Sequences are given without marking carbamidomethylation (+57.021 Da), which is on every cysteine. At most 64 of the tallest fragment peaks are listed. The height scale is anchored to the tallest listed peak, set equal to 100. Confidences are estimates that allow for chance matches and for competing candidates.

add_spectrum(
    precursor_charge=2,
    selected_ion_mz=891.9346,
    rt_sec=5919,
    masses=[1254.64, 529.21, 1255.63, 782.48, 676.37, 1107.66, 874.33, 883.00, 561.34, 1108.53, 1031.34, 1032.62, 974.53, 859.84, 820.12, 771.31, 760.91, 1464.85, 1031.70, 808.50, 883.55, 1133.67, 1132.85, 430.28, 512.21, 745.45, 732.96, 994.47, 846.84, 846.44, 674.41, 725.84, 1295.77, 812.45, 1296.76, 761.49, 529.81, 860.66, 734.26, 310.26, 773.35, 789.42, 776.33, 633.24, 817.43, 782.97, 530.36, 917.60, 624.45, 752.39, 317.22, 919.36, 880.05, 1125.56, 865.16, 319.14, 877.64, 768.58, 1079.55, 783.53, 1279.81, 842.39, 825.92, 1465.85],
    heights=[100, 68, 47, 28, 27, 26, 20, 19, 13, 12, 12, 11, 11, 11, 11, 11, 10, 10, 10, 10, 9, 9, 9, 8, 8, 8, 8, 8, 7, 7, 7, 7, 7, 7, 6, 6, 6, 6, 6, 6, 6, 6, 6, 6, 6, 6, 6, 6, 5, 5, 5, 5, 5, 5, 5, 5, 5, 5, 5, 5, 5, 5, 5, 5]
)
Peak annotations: 317.22 = y3+; 430.28 = y4+; 561.34 = y5+; 674.41 = y6+; 745.45 = y7+; 846.44 = y8+; 917.60 = y9+; 974.53 = y10+; 1031.34 = y11+; 1132.85 = y12+; 1295.77 = y13+; 842.39 = y17++; 752.39 = b7+; 633.24 = b6-H2O+; 734.26 = b7-H2O+; 919.36 = b10-H2O+; 883.00 = precursor-H2O++; 1296.76 = y13+ iso1
Top hit: VDASDYTGGATALMLAAR (0.99)
Mods: none
Theoretical neutral mass: 1781.8618 Da
Explained intensity: 20%
From protein: Uncharacterized protein (AB1Y20_011381, A0AB34INS0)
Residues: 114-131
Species: Prymnesium parvum
Observed mass: 1781.855 Da
Order not shown by the fragments: D2-D5, A16-R18

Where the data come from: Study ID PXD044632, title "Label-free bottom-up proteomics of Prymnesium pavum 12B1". The origin of the sample is Prymnesium parvum. Conditions of this sample: strain: 12B1; material: lyophilized cell pellet; extract: tryptic peptides (urea/SDS lysate). Digestion of the proteins employed trypsin. The spectra come from Orbitrap Fusion, and fragmentation was by CID. Fragment tolerance: 0.5 m/z.